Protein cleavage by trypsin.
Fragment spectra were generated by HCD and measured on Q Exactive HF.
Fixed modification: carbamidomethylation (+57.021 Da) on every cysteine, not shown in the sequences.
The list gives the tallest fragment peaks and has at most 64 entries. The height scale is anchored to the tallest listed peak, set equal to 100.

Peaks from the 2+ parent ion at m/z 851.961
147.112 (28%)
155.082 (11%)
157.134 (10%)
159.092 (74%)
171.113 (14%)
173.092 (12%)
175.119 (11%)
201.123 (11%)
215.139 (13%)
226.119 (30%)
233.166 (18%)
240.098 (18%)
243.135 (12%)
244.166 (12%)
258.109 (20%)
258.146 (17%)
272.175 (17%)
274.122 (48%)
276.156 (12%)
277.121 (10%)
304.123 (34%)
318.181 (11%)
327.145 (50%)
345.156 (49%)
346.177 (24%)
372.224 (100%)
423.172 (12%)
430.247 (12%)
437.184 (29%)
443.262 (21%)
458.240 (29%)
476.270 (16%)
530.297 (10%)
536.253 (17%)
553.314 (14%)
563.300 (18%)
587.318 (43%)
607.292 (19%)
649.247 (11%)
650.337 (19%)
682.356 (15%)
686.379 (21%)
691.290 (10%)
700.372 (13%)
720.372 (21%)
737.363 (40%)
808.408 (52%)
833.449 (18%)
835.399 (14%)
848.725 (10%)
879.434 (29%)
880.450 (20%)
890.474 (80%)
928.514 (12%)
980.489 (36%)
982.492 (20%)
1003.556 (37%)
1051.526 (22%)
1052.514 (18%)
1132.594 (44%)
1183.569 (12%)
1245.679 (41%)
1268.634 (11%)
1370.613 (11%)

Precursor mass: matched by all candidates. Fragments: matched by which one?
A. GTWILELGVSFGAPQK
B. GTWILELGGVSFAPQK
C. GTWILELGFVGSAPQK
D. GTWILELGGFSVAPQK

Best fit: C

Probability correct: 0.99
Annotation: 147.11 (y1), 159.09 (immonium W), 171.11 (int(LG)), 215.14 (int(LE-CO)), 226.12 (int(PQ)), 243.14 (int(LE)), 258.15 (y2-NH3), 318.18 (int(LGF)), 327.15 (b3-H2O), 345.16 (b3), 372.22 (y3), 430.25 (a4), 443.26 (y4), 458.24 (b4), 530.30 (y5), 553.31 (b5-H2O), 587.32 (y6), 682.36 (b6-H2O), 686.38 (y7), 700.37 (b6), 833.45 (y8), 890.47 (y9), 1003.56 (y10), 1132.59 (y11), 1245.68 (y12)
Apparently also in the isolation window: LCYVALDFEQEMATAASSSSLEK (3+), giving 274.12 (b2), 276.16 (y2), 437.18 (b3), 476.27 (y4), 536.25 (b4), 563.30 (y5), 607.29 (b5), 650.34 (y6), 720.37 (b6), 737.36 (y7), 808.41 (y8), 835.40 (b7), 980.49 (y10), 1051.53 (y11)